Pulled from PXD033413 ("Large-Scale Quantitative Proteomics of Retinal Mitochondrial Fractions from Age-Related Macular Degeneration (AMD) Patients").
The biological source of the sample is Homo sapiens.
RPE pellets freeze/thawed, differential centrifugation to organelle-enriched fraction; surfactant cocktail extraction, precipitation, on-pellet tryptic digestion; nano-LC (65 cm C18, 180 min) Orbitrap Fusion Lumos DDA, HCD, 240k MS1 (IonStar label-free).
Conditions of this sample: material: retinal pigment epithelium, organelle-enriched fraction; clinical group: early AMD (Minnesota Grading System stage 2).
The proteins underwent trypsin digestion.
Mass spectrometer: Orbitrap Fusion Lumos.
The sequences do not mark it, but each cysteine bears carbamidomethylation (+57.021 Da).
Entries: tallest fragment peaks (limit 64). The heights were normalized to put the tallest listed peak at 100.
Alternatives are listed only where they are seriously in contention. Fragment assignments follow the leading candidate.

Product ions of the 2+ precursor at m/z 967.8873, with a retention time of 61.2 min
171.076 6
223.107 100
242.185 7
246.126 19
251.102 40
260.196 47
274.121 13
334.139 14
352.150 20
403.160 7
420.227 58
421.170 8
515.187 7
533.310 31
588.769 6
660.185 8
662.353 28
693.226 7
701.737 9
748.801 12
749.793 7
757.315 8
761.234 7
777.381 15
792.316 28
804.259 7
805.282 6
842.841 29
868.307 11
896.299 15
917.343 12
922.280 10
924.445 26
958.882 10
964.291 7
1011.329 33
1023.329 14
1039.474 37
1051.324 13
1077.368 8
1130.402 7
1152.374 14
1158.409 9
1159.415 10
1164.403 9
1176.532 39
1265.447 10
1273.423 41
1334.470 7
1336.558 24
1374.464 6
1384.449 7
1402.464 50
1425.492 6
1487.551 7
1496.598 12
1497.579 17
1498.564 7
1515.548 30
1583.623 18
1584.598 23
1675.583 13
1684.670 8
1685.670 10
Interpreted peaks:
| m/z | ion |
|---|---|
| 260.196 | y2+ |
| 420.227 | y3+ |
| 533.310 | y4+ |
| 662.353 | y5+ |
| 777.381 | y6+ |
| 924.445 | y7+ |
| 1039.474 | y8+ |
| 1176.532 | y9+ |
| 588.769 | y9++ |
| 1336.558 | y10+ |
| 1496.598 | y11+ |
| 748.801 | y11++ |
| 1583.623 | y12+ |
| 792.316 | y12++ |
| 1684.670 | y13+ |
| 842.841 | y13++ |
| 251.102 | b2+ |
| 352.150 | b3+ |
| 896.299 | b7+ |
| 1011.329 | b8+ |
| 1273.423 | b10+ |
| 1402.464 | b11+ |
| 701.737 | b11++ |
| 1515.548 | b12+ |
| 1675.583 | b13+ |
| 242.185 | y2-H2O+ |
| 334.139 | b3-H2O+ |
| 421.170 | b4-H2O+ |
| 1384.449 | b11-H2O+ |
| 223.107 | a2+ |
| 868.307 | a7+ |
| 1374.464 | a11+ |
| 1487.551 | a12+ |
| 958.882 | precursor-H2O++ |
| 246.126 | int LC-CO |
| 274.121 | int LC |
| 515.187 | int HDFD |
| 1685.670 | y13+ M+1 |
Top candidate: SYTSCCHDFDELCLK - near certain
Modifications: only the fixed ones | Elemental formula: C80H119N21O29S3 | Theoretical neutral mass: 1933.7645 Da | Backbone bonds with an ion: 12 of 14 | Source protein: Autotaxin (ENPP2, Q13822) | Protein positions: 82-96 | Observed mass: 1933.760 Da